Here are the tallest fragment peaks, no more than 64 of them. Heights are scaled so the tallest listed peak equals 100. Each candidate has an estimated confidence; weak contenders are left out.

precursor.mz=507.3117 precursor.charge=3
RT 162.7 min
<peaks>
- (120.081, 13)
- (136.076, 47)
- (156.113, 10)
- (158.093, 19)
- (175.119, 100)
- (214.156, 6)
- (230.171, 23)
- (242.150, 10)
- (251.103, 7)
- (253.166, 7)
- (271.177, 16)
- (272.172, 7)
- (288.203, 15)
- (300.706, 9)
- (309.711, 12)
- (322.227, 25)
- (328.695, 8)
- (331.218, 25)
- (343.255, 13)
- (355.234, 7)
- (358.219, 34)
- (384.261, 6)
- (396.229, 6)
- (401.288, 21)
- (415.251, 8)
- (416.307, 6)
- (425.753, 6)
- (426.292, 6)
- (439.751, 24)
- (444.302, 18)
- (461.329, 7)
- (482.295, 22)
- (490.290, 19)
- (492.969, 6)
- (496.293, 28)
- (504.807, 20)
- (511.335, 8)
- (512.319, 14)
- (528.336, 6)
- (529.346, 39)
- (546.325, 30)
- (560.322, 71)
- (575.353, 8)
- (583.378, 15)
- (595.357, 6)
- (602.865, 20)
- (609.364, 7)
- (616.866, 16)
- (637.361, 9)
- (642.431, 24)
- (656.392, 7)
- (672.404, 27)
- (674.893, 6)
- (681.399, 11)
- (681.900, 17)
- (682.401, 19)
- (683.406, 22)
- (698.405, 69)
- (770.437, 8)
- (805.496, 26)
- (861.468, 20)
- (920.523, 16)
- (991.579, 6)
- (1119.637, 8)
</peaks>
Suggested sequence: (+229.16)-TLRDYLQLLR
Certainty: near certain
Next best: none found
Modified residues: a TMT 6/10/11-plex tag on the N-terminus; Formula: C66[13C]4H119N18[15N]O18; Theoretical neutral mass: 1518.9085 Da; Mass error: +3.1 ppm; Explained intensity: 66%; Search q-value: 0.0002
Fragment annotation:
<peaks>
- (120.081, 13) none
- (136.076, 47) Imm-Y
- (156.113, 10) none
- (158.093, 19) y_1-NH3+
- (175.119, 100) y_1+
- (214.156, 6) LQ-CO internal
- (230.171, 23) whole tag
- (242.150, 10) LQ internal
- (251.103, 7) none
- (253.166, 7) none
- (271.177, 16) y_2-NH3+
- (272.172, 7) none
- (288.203, 15) y_2+
- (300.706, 9) b_3++
- (309.711, 12) none
- (322.227, 25) none
- (328.695, 8) none
- (331.218, 25) b_1+
- (343.255, 13) none
- (355.234, 7) LQL internal
- (358.219, 34) b_4++
- (384.261, 6) y_3-NH3+
- (396.229, 6) none
- (401.288, 21) y_3+
- (415.251, 8) none
- (416.307, 6) a_2+
- (425.753, 6) none
- (426.292, 6) b_2-H2O+
- (439.751, 24) b_5++
- (444.302, 18) b_2+
- (461.329, 7) none
- (482.295, 22) none
- (490.290, 19) none
- (492.969, 6) none
- (496.293, 28) b_6++
- (504.807, 20) none
- (511.335, 8) y_4-H2O+
- (512.319, 14) y_4-NH3+
- (528.336, 6) none
- (529.346, 39) y_4+
- (546.325, 30) none
- (560.322, 71) b_7++
- (575.353, 8) none
- (583.378, 15) b_3-NH3+
- (595.357, 6) y_9++
- (602.865, 20) none
- (609.364, 7) none
- (616.866, 16) b_8++
- (637.361, 9) none
- (642.431, 24) y_5+
- (656.392, 7) none
- (672.404, 27) none
- (674.893, 6) none
- (681.399, 11) none
- (681.900, 17) none
- (682.401, 19) none
- (683.406, 22) none
- (698.405, 69) b_4-NH3+
- (770.437, 8) none
- (805.496, 26) y_6+
- (861.468, 20) b_5-NH3+
- (920.523, 16) y_7+
- (991.579, 6) b_6+
- (1119.637, 8) b_7+
</peaks>

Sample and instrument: Sample source (organism): Homo sapiens. Peptides were generated by digestion with trypsin. Spectra from Q Exactive, fragmentation method HCD.